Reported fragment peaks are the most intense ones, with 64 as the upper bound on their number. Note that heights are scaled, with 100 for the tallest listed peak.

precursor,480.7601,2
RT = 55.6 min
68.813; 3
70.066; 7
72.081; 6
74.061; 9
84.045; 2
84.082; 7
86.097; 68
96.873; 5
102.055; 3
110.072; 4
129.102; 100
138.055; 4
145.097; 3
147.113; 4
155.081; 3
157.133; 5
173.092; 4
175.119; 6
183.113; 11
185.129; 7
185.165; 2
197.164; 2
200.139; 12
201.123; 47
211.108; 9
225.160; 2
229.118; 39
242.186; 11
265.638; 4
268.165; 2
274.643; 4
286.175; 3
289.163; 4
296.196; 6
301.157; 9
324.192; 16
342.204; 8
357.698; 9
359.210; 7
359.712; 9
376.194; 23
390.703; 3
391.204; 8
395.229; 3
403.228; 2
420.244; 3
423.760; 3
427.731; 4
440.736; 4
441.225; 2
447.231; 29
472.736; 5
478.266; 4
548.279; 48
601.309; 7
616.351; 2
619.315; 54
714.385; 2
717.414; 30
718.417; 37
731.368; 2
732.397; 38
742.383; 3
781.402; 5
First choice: EVIATAGSGR, almost certain, 99%
Modified residues: none
Elemental formula: C39H69N13O15
Precursor error: +2.1 ppm
Explained intensity: 59%
Bond coverage: 6 of 9
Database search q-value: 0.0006
Neutral mass: 959.506 Da
Order not fixed by the main ion series: E1-V2, G7-G9
Fragment matches: 72.08 imm V, 74.06 imm T, 84.05 imm E-H2O, 86.10 imm L/I, 102.06 a1, 145.10 internal AT-CO, 155.08 internal AT-H2O, 157.13 internal IA-CO, 173.09 internal AT, 175.12 y1, 185.13 internal IA, 201.12 a2, 211.11 b2-H2O, 229.12 b2, 265.64 y6-H2O^2, 268.17 internal IAT-H2O, 274.64 y6^2, 286.18 internal IAT, 324.19 b3-H2O, 342.20 b3, 357.70 y8-H2O^2, 376.19 y4, 395.23 b4-H2O, 447.23 y5, 548.28 y6, 601.31 y7-H2O, 619.32 y7, 714.39 y8-H2O, 732.40 y8

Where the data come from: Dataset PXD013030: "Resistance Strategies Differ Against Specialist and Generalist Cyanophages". Recorded for this sample: organism: Synechococcus; treatment: cyanophage infection. Proteins were proteolysed with trypsin. Instrument: Q Exactive (fragmentation by HCD).